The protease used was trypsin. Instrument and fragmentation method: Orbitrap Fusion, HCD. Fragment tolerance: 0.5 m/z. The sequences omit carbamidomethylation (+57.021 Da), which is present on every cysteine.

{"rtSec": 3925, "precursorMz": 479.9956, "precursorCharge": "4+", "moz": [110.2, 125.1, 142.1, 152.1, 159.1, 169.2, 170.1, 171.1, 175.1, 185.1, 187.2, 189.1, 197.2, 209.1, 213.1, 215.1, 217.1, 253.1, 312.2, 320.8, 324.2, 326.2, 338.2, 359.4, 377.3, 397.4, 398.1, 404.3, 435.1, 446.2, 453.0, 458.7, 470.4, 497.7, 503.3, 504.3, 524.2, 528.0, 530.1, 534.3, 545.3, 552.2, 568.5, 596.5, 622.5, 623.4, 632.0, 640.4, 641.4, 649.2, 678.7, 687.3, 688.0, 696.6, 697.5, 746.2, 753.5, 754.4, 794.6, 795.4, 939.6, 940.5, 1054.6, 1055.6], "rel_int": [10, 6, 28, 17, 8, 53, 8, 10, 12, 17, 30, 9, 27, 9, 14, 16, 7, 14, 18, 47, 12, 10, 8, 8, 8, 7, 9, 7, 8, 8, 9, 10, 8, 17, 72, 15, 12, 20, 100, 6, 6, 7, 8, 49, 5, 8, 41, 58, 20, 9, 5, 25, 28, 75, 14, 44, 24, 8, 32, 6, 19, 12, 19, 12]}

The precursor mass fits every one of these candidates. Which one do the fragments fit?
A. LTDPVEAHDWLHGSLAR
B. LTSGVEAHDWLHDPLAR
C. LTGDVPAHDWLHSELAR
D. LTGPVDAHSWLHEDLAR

The answer is A, LTDPVEAHDWLHGSLAR. Matches (b and y ions) = 22 for A, 8 for B, 6 for C and 5 for D.

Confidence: almost certain, 99%
Explained peaks: 110.2: imm(H); 159.1: imm(W); 175.1: y1; 187.2: a2; 197.2: b2-H2O; 215.1: b2; 312.2: b3-H2O; 320.8: y6^2; 359.4: y3; 377.3: y7^2; 398.1: y10^3; 446.2: y4; 470.4: y8^2; 497.7: y13^3; 503.3: y5; 504.3: y5 M+1; 528.0: y9^2; 530.1: y14^3; 568.5: y15^3; 596.5: y10^2; 632.0: y11^2; 640.4: y6; 641.4: y6 M+1; 696.6: y12^2; 746.2: y13^2; 753.5: y7; 754.4: y7 M+1; 794.6: y14^2; 939.6: y8; 940.5: y8 M+1; 1054.6: y9; 1055.6: y9 M+1